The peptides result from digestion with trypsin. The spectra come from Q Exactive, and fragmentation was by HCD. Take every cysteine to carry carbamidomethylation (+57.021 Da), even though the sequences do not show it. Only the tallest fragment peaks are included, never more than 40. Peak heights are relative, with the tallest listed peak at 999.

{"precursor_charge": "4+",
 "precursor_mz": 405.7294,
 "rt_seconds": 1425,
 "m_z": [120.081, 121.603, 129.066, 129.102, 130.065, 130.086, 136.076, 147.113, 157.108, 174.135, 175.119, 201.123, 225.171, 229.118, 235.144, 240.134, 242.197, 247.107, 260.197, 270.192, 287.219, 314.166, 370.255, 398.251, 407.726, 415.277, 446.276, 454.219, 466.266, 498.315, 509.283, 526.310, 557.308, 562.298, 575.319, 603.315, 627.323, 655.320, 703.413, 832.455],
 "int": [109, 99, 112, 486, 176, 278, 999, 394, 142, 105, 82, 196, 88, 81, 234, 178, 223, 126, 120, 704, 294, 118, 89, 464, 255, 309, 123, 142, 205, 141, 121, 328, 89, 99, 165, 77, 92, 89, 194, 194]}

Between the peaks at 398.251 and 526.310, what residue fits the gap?
The step is 128.059; glutamine (Q) has residue mass 128.059 and matches it.

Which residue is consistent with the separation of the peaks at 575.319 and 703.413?
It works out to 128.094, which fits lysine (K) (residue mass 128.095).

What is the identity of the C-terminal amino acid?
It is lysine (K).

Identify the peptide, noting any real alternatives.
{"RLQQYVEKEWIK": 0.99}

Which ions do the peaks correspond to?
147.113	y1 +K
260.197	y2 +I
446.276	y3 +W
575.319	y4 +E
703.413	y5 +K
235.144	y5 3+
832.455	y6 +E
466.266	y7 2+ +V
270.192	b2 +RL
398.251	b3 +Q
526.310	b4 +Q
129.102	y1-H2O
130.086	y1-NH3
557.308	y4-H2O
407.726	y6-H2O 2+
603.315	y9-NH3 2+
509.283	b4-NH3
242.197	a2
370.255	a3
498.315	a4
201.123	int. VE-CO
229.118	int. VE
136.076	imm Y

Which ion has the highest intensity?
The signal at m/z 136.076 is annotated imm Y: the immonium ion of tyrosine.

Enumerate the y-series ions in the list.
y1, y2, y3, y4, y5, y6 and y7.

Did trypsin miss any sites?
2 missed: after R1 and K8.

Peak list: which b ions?
b2, b3 and b4.